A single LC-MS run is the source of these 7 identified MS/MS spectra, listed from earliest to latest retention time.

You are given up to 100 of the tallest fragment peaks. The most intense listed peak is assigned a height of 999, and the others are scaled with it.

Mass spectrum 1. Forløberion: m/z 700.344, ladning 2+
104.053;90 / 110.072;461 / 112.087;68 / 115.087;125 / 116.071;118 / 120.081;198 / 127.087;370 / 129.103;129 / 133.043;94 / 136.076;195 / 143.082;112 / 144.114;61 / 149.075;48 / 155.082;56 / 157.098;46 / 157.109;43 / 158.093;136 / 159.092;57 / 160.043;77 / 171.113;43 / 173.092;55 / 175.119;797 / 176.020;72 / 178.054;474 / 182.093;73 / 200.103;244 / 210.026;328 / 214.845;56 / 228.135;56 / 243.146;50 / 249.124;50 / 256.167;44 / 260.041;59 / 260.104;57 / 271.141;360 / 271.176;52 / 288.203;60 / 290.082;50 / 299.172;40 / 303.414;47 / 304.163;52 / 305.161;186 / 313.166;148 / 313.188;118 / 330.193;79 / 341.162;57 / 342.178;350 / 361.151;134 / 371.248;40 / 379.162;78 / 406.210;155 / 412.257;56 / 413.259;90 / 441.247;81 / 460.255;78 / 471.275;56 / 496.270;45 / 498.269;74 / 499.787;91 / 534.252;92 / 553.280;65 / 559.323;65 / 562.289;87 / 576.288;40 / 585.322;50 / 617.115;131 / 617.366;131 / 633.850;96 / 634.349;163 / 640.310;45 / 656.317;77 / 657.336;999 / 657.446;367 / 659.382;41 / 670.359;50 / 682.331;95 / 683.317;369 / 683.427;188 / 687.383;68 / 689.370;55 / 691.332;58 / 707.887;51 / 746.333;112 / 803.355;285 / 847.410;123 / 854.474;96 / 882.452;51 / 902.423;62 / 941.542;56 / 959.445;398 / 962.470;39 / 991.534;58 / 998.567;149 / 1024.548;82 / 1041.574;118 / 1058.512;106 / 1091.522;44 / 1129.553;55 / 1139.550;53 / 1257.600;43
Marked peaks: 175.12: y1 +R, 304.16: y2 +E, 534.25: y4 +TE, 746.33: y6 +PD, 803.36: y7 +G, 902.42: y8 +V, 959.45: y9 +G, 1058.51: y10 +V, 1129.55: y11 +A, 1257.60: y13 +GA, 143.08: b1 +(+43.01)-V, 200.10: b2 +G, 271.14: b3 +A, 342.18: b4 +A, 441.25: b5 +V, 498.27: b6 +G, 157.11: y1-H2O, 158.09: y1-NH3, 182.09: b2-H2O, 115.09: a1, 243.15: a3, 228.14: internal AVG, 256.17: internal VGV, 299.17: internal GAAV, 313.19: internal VGVG, 112.09: imm. R-NH3
Potential peptides: {"(+43.01)-VGAAVGVGPDTEER": 0.90}
Modified residues: carbamylation on the N-terminus
Order taken from the database: P9-D10, T11-E12

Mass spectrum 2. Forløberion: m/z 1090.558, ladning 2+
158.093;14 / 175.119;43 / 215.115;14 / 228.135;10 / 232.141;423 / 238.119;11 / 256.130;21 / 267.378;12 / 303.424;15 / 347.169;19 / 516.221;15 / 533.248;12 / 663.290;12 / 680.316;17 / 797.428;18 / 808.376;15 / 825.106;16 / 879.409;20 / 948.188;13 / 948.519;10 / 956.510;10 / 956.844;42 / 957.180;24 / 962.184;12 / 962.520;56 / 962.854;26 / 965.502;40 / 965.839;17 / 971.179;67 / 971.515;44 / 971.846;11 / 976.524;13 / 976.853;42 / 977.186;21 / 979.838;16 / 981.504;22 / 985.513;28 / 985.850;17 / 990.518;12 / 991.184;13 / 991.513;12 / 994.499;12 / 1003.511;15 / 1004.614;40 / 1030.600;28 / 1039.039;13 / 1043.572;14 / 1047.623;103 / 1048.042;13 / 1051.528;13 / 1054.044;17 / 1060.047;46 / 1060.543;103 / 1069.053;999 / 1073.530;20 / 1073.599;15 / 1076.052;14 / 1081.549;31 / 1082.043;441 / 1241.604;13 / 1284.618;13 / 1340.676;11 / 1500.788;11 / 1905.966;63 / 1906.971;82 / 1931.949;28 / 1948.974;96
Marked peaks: 175.12: y1 +R, 232.14: y2 +G, 347.17: y3 +D, 533.25: y4 +W, 680.32: y5 +F, 808.38: y6 +Q, 879.41: y7 +A, 1284.62: y10 +FSK(+43.01), 256.13: b3 +SAP, 797.43: b8, 1043.57: b10 +VF, 1500.79: b14, 1948.97: b17 +FWD, 158.09: y1-NH3, 215.12: y2-NH3, 516.22: y4-NH3, 663.29: y5-NH3, 1906.97: y16-H2O, 238.12: b3-H2O, 1931.95: b17-NH3, 994.50: b18-H2O^2, 228.14: a3, 1081.55: precursor-H2O^2, 1082.04: precursor-NH3^2
Potential peptides: {"SAPASINRVFSK(+43.01)AQFWDGR": 0.85}
Modified residues: carbamylation on K12
Order taken from the database: S1-P3, A4-R8, S11-K12

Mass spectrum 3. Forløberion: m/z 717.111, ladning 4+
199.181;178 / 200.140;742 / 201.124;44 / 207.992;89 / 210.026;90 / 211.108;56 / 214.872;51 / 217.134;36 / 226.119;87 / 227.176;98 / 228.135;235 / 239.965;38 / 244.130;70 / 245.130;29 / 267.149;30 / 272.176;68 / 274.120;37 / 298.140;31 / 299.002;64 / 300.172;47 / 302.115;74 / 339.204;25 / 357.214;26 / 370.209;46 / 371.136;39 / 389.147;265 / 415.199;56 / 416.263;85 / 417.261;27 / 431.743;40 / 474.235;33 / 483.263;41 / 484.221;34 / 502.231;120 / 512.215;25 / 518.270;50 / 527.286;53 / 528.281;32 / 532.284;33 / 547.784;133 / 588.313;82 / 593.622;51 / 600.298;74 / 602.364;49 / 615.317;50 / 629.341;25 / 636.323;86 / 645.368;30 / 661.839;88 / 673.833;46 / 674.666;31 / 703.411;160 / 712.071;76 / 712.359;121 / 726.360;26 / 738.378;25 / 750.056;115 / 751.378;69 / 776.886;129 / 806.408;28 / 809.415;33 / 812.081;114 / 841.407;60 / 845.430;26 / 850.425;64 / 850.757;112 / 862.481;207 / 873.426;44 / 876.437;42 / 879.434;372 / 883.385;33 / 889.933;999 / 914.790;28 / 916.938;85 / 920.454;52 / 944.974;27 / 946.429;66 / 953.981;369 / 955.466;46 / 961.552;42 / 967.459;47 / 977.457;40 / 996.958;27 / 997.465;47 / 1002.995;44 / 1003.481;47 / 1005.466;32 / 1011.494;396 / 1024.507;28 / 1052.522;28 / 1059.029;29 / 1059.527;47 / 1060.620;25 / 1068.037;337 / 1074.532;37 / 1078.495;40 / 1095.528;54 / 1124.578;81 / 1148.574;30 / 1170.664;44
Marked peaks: 416.26: y4, 809.42: y7 +YTE, 483.26: y8^2 +R, 547.78: y9^2 +E, 661.84: y11^2 +VE, 726.36: y12^2 +E, 776.89: y13^2 +T, 841.41: y14^2 +E, 889.93: y15^2 +P, 593.62: y15^3, 953.98: y16^2 +K, 636.32: y16^3, 1011.49: y17^2 +D, 674.67: y17^3, 1068.04: y18^2 +L, 712.36: y18^3, 1124.58: y19^2 +L, 750.06: y19^3, 812.08: y20^3 +W, 850.43: y21^3 +D, 879.43: y22^3 +S, 228.14: b2 +NL, 873.43: b22^3, 528.28: y5-NH3, 944.97: y16-H2O^2, 1059.03: y18-H2O^2, 1059.53: y18-NH3^2, 211.11: b2-NH3, 298.14: b3-NH3, 876.44: b15-H2O^2, 200.14: a2, 199.18: internal LL-CO, 201.12: internal LS, 227.18: internal LL, 244.13: internal DK, 272.18: internal WL-CO, 274.12: internal DW-CO, 300.17: internal WL, 302.12: internal DW, 357.21: internal LDK, 371.14: internal SDW-H2O, 389.15: internal SDW, 415.20: internal DWL, 502.23: internal LSDW, 850.76: y21^3 13C
Potential peptides: {"NLSDWLLDKPETEVEERYTELGAR at M+2": 0.99}
Modified residues: none
Order taken from the database: N1-L2, V14-E15, Y18-E20, L21-G22, A23-R24

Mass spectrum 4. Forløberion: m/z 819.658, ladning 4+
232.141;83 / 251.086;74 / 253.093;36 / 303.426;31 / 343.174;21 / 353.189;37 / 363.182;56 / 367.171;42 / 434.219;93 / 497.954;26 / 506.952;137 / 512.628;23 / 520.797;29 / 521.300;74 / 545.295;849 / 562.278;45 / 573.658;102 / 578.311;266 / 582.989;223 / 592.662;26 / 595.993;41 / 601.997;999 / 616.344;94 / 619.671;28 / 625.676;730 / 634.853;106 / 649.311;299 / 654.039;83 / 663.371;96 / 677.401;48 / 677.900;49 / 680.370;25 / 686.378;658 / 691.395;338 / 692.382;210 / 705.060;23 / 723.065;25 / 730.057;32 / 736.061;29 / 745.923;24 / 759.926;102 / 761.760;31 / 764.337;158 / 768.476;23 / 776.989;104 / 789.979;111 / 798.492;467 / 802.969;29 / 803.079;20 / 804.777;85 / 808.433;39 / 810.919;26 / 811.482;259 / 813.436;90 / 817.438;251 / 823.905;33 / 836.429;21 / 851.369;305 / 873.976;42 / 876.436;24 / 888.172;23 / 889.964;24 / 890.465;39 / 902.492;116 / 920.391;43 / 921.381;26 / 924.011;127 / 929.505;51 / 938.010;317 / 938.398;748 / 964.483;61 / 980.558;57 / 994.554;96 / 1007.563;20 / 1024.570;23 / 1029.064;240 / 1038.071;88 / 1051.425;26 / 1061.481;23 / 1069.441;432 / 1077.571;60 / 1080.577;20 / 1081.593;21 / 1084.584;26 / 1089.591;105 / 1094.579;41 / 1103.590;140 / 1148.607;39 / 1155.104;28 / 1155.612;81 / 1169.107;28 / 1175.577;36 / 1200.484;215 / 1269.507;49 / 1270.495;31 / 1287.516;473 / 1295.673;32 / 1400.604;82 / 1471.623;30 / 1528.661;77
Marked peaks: 232.14: y2 +GR, 363.18: y3 +M, 434.22: y4 +A, 562.28: y5 +Q, 649.31: y6 +S, 764.34: y7 +D, 851.37: y8 +S, 938.40: y9 +S, 1069.44: y10 +M, 1200.48: y11 +M, 1287.52: y12 +S, 1400.60: y13 +I, 1528.66: y15 +GA, 520.80: b9^2, 1155.61: b10 +D, 578.31: b10^2, 634.85: b11^2 +I, 691.40: b12^2 +L, 759.93: b13^2 +H, 506.95: b13^3, 817.44: b14^2 +D, 545.30: b14^3, 873.98: b15^2 +L, 582.99: b15^3, 902.49: b16^2 +G, 602.00: b16^3, 938.01: b17^2 +A, 625.68: b17^3, 994.55: b18^2 +I, 663.37: b18^3, 1038.07: b19^2 +S, 692.38: b19^3, 1103.59: b20^2 +M, 736.06: b20^3, 1169.11: b21^2 +M, 920.39: y9-H2O, 921.38: y9-NH3, 1051.43: y10-H2O, 1269.51: y12-H2O, 1270.50: y12-NH3, 808.43: b14-H2O^2, 929.51: b17-NH3^2, 1029.06: b19-H2O^2, 1094.58: b20-H2O^2, 253.09: internal HD, 521.30: b9^2 13C
Potential peptides: {"IRRETIAAEDILHDLGAISMMSSDSQAMGR at M+1": 0.99}
Modified residues: none
Order taken from the database: I1-E9, G29-R30

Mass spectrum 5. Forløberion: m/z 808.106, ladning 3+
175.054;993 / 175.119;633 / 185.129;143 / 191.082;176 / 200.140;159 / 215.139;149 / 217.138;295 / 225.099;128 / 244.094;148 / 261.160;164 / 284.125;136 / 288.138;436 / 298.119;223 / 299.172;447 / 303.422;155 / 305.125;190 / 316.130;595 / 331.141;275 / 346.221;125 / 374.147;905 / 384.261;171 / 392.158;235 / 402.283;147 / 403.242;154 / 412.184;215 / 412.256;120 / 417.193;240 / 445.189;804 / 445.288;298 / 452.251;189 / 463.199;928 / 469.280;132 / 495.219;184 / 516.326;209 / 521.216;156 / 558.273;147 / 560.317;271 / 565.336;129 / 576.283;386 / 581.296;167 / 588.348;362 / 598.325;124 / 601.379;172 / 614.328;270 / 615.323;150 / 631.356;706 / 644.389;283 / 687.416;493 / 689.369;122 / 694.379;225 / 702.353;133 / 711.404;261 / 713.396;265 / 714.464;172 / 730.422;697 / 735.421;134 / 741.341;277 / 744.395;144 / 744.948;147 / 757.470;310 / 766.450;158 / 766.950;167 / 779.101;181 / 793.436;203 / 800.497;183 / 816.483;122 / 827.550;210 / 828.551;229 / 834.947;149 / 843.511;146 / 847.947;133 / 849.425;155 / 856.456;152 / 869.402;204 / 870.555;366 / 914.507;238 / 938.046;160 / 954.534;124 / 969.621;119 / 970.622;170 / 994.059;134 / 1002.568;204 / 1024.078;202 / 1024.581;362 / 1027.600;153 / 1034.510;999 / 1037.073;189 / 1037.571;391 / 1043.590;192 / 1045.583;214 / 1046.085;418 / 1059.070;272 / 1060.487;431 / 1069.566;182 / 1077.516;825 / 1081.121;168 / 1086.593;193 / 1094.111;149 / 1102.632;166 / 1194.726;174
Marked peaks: 175.12: y1 +R, 346.22: y2 +K(+43.01), 445.29: y3 +V, 560.32: y4 +D, 631.36: y5 +A, 730.42: y6 +V, 843.51: y7 +L, 1086.59: y9 +DQ, 856.46: y15^2, 185.13: b2 +IA, 299.17: b3 +N, 412.26: b4 +I, 469.28: b5 +G, 711.40: b7 +LE, 614.33: y5-NH3, 713.40: y6-NH3, 954.53: y8-NH3, 1069.57: y9-NH3, 847.95: y15-NH3^2, 452.25: b5-NH3, 565.34: b6-NH3, 694.38: b7-NH3, 384.26: a4, 284.13: internal EPG, 412.18: internal PGEQ
Potential peptides: {"IANIGLEPGEQTLDQLVADVK(+43.01)R": 0.90}
Modified residues: carbamylation on K21
Order taken from the database: I1-A2, L6-E7, P8-L13, D14-Q15

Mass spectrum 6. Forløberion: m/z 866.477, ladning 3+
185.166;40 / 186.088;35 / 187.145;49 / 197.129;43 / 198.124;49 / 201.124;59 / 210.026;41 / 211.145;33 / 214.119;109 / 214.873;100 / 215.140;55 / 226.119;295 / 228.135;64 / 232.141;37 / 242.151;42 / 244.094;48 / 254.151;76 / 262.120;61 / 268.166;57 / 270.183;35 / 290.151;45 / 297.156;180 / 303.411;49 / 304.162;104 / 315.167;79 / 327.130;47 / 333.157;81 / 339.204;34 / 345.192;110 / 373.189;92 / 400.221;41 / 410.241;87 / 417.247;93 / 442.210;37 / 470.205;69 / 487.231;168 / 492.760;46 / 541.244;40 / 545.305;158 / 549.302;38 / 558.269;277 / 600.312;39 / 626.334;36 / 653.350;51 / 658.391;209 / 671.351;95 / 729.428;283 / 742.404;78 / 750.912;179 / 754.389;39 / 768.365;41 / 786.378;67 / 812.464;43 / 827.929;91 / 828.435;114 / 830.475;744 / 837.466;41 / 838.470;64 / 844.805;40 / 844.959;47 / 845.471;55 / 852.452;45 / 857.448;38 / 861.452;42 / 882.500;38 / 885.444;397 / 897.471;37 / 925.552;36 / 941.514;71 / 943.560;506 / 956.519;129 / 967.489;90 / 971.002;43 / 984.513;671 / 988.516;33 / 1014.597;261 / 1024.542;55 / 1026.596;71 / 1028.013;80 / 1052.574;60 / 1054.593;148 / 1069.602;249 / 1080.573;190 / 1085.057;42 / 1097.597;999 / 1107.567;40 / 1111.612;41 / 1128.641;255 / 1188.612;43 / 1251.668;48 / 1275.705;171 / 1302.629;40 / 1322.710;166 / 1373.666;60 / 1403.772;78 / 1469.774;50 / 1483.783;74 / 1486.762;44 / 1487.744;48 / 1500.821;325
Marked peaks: 304.16: y2 +ER, 417.25: y3 +I, 545.31: y4 +Q, 658.39: y5 +L, 729.43: y6 +A, 830.48: y7 +T, 943.56: y8 +L, 1014.60: y9 +A, 1128.64: y10 +N, 1275.71: y11 +F, 1403.77: y13 +GA, 1500.82: y14 +P, 750.91: y14^2, 244.09: b2 +(+43.01)-EA, 786.38: b7, 885.44: b8 +V, 984.51: b9 +V, 492.76: b9^2, 1097.60: b10 +L, 549.30: b10^2, 1251.67: b12 +PG, 626.33: b12^2, 1322.71: b13 +A, 1469.77: b14 +F, 827.93: b16^2 +NA, 400.22: y3-NH3, 812.46: y7-H2O, 925.55: y8-H2O, 1111.61: y10-NH3, 1483.78: y14-NH3, 742.40: y14-NH3^2, 768.37: b7-H2O, 967.49: b9-NH3, 1080.57: b10-NH3, 653.35: b13-NH3^2, 857.45: a8, 956.52: a9, 1069.60: a10, 186.09: internal NA, 187.15: internal LT-CO, 197.13: internal LT-H2O, 201.12: internal TV, 211.15: internal LP, 215.14: internal LT, 226.12: internal PGA, 242.15: internal LQ, 262.12: internal FN, 268.17: internal LPG, 333.16: internal AFN, 339.20: internal LPGA, 373.19: internal PGAF, 487.23: internal PGAFN, 558.27: internal PGAFNA, 828.44: b16^2 13C
Potential peptides: {"(+43.01)-EAIDRGTVVLPGAFNALTALQIER": 0.85}
Modified residues: carbamylation on the N-terminus
Order taken from the database: E1-A2, I3-T7, E23-R24

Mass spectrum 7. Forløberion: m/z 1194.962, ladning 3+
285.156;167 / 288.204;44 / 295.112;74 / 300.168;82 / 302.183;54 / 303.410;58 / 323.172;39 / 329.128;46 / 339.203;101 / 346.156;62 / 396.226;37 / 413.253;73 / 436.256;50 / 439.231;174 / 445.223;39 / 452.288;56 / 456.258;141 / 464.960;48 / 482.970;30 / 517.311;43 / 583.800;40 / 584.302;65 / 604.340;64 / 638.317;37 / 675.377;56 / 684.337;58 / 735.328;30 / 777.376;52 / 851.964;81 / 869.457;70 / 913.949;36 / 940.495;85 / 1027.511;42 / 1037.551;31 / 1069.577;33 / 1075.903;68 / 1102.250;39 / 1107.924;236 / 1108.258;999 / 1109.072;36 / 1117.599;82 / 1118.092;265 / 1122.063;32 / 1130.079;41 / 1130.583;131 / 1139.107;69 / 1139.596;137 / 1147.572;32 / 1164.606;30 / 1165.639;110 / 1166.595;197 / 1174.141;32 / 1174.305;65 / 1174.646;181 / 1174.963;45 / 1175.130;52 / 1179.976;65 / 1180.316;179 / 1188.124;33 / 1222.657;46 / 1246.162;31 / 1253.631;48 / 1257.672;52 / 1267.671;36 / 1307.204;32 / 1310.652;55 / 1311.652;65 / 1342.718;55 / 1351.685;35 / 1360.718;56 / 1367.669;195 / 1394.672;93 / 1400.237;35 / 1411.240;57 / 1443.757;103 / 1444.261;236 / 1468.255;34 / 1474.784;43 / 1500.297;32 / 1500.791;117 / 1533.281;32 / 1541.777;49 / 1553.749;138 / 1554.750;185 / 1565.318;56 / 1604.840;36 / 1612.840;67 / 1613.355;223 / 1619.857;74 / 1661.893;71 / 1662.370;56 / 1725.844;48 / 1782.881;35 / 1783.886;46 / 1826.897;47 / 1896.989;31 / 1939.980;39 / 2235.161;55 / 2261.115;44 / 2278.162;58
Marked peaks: 1619.86: y14, 1130.08: y20^2, 1257.67: y23^2 +ALA, 1307.20: y24^2 +V, 1342.72: y25^2 +A, 1400.24: y26^2 +D, 1443.76: y27^2 +S, 1500.30: y28^2 +I, 1612.84: y30^2 +PQ, 1107.92: y31^3 +P, 1108.26: y31^3 13C, 1130.58: y20^2 13C, 1444.26: y27^2 13C, 1500.79: y28^2 13C, 1613.36: y30^2 13C
Potential peptides: {"GMAPPQISDAVALATARPVDLGPELSWTYELGVR at M+2": 0.90}
Modified residues: none
Order taken from the database: G1-A3, P5-Q6, A12-A14, T15-D20, L21-R34

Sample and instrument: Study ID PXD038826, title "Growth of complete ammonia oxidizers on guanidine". The sample was obtained from Candidatus Nitrospira inopinata. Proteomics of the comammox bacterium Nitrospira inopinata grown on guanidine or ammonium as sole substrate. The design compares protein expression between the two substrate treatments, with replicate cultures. Proteins were subjected to digestion with trypsin. Instrument and fragmentation method: Q Exactive HF, HCD.